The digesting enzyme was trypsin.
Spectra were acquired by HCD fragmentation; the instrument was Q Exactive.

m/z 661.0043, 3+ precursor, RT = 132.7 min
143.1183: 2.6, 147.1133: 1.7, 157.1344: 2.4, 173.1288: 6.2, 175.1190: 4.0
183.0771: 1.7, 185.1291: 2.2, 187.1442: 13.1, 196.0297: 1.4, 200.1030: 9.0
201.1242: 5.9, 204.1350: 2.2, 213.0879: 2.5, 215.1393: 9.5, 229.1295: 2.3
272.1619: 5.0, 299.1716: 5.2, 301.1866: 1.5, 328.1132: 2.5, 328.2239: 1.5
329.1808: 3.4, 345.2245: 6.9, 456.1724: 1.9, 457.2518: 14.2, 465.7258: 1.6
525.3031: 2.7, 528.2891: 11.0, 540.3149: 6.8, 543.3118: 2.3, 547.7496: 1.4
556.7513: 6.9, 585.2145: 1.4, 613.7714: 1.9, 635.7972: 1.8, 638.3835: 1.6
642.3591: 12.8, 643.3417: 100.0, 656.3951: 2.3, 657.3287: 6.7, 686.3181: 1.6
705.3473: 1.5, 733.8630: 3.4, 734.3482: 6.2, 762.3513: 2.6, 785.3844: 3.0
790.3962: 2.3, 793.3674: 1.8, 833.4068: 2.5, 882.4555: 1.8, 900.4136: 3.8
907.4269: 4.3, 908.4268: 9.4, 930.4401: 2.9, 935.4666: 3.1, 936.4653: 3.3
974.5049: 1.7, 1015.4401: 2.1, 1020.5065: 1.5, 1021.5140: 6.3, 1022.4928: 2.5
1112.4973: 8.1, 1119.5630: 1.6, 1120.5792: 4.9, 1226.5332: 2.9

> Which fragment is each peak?
y1: 175.1190
y4: 457.2518
y4++: 229.1295
y5: 528.2891
y6: 657.3287
y7: 785.3844
y8: 900.4136
y9: 1015.4401
y10: 1112.4973
y10++: 556.7513
y11: 1226.5332
y11++: 613.7714
b2: 215.1393
b3: 328.2239
b6: 543.3118
b7: 656.3951
y10-H2O++: 547.7496
b6-H2O: 525.3031
b7-H2O: 638.3835
a2: 187.1442
internal-ISA: 272.1619
internal-PDD: 328.1132
internal-ISAG: 329.1808
internal-PDDQ: 456.1724
internal-PDDQE: 585.2145

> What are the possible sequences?
#1 TIISAGIVNPDDQEAPANR - firm

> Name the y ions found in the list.
y1, y4, y5, y6, y7, y8, y9, y10 and y11.